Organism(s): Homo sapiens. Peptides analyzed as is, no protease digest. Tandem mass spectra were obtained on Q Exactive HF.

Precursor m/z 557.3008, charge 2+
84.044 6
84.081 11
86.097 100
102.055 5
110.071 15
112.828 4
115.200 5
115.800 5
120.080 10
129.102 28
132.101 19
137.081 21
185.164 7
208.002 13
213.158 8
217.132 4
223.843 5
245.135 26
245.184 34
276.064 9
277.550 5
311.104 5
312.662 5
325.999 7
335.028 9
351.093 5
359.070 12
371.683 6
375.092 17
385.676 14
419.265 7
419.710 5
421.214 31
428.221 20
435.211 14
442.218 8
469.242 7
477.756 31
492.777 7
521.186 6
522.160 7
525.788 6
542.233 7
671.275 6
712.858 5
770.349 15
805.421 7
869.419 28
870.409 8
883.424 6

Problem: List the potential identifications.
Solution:
- M(+15.99)EHKEVVLL (0.85)
- GDSPWQVVLL (0.10)

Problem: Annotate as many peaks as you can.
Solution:
ion	m/z
immonium E-18	84.044
immonium K-17	84.081
immonium L/I	86.097
immonium E	102.055
immonium H	110.071
y(1)	132.101
y(2)	245.184
b(6)^2	385.676
y(7)^2	419.265
b(7)^2	435.211
b(4)	542.233
b(5)	671.275
b(6)	770.349
b(7)-64	805.421
b(7)	869.419